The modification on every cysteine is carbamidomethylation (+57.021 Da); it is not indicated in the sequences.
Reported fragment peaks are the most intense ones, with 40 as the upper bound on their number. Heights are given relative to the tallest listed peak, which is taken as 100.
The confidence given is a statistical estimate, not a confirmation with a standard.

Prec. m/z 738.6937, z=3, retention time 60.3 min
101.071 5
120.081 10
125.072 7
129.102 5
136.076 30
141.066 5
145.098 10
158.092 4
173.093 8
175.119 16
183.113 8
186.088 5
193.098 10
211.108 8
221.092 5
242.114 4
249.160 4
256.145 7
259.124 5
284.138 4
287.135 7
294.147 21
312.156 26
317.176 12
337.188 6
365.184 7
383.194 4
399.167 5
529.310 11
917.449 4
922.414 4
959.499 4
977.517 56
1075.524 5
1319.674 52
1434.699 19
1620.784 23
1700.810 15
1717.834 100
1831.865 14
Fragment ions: 175.119 -> y1+ +R; 529.310 -> y5+; 977.517 -> y8+ +ERY; 1319.674 -> y11+ +NID; 1434.699 -> y12+ +D; 1620.784 -> y13+ +W; 1717.834 -> y14+ +P; 1831.865 -> y15+ +N; 211.108 -> b2+ +(pyro)-QV; 312.156 -> b3+ +T; 383.194 -> b4+ +A; 158.092 -> y1-NH3+; 1075.524 -> y9-NH3+; 1700.810 -> y14-NH3+; 193.098 -> b2-H2O+; 294.147 -> b3-H2O+; 365.184 -> b4-H2O+; 183.113 -> a2+; 145.098 -> int(TA-CO); 173.093 -> int(TA); 186.088 -> int(AN); 256.145 -> int(PW-CO); 284.138 -> int(PW); 287.135 -> int(TAN); 399.167 -> int(PWD); 101.071 -> imm(Q); 136.076 -> imm(Y)
Top candidate: (pyro)-QVTANPWDNIDERYPVGTR
How sure: 0.99
Mods: cyclisation to pyroglutamate on the N-terminus | Formula: C97H144N28O32 | Precursor mass error: +4.1 ppm | Backbone bonds with an ion: 10 of 18 | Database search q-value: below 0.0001 | Protein: Cytidylate kinase (cmk, A0AA87NSD3) | Location: 588-606 | Measured neutral mass: 2213.059 Da

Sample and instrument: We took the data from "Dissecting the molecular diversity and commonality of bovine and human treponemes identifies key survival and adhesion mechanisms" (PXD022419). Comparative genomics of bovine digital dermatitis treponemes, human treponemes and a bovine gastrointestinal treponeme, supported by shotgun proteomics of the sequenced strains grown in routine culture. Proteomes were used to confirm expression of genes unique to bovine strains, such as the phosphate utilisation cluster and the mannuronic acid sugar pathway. The sample: material: cell pellet. Cleavage enzyme: trypsin. Which instrument? Q Exactive.